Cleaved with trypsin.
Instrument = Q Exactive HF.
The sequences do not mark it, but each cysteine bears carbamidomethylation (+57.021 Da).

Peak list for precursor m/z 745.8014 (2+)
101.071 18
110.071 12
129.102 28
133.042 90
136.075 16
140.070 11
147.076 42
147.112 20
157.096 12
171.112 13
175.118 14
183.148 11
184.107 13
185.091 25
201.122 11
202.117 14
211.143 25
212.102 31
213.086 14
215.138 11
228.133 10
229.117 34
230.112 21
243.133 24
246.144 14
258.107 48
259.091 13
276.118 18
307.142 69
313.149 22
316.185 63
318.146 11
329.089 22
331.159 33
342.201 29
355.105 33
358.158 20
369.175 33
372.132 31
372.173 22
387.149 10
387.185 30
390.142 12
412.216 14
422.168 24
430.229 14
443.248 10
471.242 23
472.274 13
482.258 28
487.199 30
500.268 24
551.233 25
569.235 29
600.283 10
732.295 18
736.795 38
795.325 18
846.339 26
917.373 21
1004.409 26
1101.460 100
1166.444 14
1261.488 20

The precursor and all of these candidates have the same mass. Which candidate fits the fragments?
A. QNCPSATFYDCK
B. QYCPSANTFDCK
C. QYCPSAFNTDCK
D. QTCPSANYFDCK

D, that is, QTCPSANYFDCK. Tally of matched b and y ions: 4 for A, 4 for B, 3 for C and 14 for D.

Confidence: 90%
Peak assignments:
mz,ion
101.071,a1
129.102,y1-H2O
133.042,immonium C(cam)
136.075,immonium Y
147.112,y1
202.117,a2
212.102,b2-H2O
213.086,b2-NH3
230.112,b2
307.142,y2
372.132,b3-H2O
390.142,b3
422.168,y3
487.199,b4
551.233,y9++
569.235,y4
732.295,y5
736.795,parent-H2O++
846.339,y6
917.373,y7
1004.409,y8
1101.460,y9
1166.444,b10-H2O
1261.488,y10